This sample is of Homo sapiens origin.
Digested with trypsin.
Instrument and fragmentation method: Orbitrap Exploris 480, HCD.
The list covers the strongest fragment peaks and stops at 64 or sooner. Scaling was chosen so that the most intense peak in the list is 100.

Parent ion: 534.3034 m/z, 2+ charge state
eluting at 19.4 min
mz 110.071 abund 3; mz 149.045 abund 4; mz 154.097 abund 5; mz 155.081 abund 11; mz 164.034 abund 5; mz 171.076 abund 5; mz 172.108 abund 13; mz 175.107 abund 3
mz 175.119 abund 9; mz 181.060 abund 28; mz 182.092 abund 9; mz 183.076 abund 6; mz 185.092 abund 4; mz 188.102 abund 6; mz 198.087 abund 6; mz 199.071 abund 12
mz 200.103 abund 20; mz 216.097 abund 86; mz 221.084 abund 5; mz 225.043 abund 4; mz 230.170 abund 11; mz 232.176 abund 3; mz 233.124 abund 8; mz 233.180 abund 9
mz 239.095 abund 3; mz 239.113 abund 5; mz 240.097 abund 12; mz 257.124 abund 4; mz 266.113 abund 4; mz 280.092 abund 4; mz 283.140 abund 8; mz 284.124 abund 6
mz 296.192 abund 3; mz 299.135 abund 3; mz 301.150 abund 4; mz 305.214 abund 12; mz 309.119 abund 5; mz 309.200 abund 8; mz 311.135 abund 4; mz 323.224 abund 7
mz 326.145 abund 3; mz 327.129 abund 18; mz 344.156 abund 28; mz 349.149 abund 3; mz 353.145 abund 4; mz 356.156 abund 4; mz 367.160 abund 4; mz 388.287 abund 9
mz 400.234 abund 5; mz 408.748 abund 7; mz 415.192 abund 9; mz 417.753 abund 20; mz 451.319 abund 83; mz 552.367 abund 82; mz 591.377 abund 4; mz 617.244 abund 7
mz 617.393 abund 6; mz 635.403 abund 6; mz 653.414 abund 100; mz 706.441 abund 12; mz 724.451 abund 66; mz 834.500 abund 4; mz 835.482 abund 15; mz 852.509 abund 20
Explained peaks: y1 451.319 | y2 552.367 | y3 653.414 | y4 724.451 | y5 852.509 | b2 216.097 | b3 344.156 | b4 415.192 | y3-18 635.403 | y4-18 706.441 | y5-18 834.500 | y5-17 835.482 | y5-18^2 417.753 | b2-18 198.087 | b2-17 199.071 | b3-18 326.145 | b3-17 327.129 | a2 188.102 | internal-QA-28 172.108 | internal-QA 200.103 | internal-QQ 257.124 | internal-QAT-18 283.140 | internal-QAT 301.150 | whole tag 305.214
Candidate: SQQATTK[+304.2071]
Reliability: high, 99%
Close rivals: none close
Backbone bonds with an ion: 5 of 6
From protein: Tenascin (TNC, P24821)
Neutral mass: 1066.592 Da
Residues the ladder does not order: S1-Q2